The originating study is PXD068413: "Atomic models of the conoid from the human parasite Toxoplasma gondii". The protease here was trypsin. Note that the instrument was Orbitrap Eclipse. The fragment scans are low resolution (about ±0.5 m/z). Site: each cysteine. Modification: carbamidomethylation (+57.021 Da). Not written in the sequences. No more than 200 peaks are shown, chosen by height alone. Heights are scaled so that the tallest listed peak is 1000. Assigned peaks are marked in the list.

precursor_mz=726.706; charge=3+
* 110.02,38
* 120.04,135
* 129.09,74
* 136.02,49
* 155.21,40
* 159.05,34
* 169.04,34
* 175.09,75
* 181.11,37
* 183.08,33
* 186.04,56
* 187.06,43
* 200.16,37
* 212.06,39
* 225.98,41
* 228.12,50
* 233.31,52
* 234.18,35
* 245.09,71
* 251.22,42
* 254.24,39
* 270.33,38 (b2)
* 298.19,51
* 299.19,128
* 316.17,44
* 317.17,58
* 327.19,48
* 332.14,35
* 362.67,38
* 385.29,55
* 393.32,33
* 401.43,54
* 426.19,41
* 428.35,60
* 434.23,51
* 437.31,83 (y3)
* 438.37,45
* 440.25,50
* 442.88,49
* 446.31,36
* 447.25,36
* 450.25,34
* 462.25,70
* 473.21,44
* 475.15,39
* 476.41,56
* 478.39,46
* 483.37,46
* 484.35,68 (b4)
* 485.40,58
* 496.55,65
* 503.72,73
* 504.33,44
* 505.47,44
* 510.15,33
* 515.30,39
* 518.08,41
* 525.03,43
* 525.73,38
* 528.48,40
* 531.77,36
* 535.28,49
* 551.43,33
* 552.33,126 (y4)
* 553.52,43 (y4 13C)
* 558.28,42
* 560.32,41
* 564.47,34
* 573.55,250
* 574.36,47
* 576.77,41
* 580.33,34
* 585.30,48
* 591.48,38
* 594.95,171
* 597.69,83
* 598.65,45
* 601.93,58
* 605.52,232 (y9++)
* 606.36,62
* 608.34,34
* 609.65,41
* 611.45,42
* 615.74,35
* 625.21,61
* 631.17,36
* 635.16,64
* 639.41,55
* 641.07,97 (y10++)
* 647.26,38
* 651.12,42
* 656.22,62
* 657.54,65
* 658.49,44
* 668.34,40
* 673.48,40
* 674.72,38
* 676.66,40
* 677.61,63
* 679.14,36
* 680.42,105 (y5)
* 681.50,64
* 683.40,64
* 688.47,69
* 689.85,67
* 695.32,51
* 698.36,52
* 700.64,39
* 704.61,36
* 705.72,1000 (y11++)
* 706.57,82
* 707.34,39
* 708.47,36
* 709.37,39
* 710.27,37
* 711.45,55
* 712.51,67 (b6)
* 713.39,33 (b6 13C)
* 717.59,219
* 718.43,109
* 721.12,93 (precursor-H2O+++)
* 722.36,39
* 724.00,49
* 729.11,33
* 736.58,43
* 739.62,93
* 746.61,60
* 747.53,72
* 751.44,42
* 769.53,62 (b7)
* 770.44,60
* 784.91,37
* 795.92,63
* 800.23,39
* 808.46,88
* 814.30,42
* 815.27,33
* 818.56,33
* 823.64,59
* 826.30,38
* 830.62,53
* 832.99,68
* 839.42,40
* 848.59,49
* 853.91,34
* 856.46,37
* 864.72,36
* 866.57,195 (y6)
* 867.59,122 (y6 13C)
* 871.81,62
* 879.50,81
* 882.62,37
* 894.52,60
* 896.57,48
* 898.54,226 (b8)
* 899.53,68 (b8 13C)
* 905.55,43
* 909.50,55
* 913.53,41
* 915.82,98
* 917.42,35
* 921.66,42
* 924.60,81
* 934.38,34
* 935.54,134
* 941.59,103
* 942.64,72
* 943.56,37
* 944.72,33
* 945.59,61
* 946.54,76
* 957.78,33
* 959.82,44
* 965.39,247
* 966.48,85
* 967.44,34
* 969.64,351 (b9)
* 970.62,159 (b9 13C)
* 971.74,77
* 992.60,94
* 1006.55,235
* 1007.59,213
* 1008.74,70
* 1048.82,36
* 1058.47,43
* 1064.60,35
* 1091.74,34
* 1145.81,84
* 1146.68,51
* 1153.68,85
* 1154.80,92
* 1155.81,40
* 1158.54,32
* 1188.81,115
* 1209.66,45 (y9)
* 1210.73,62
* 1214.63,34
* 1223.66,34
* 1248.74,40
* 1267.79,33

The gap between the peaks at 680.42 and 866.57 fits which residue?
Difference 186.15, in line with tryptophan (W) (residue mass 186.08).

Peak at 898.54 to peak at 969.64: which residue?
That is a gap of 71.10, so it matches alanine (A) (residue mass 71.04).

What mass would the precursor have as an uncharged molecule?
First m/z − 1.00728, then × 3: 2177.096 Da.

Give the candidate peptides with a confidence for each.
IRVDVEGEAPM(+15.99)VWKDVYR 0.99

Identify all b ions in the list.
b2, b4, b6, b7, b8 and b9.

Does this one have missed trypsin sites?
2 in total, after R2 and K14.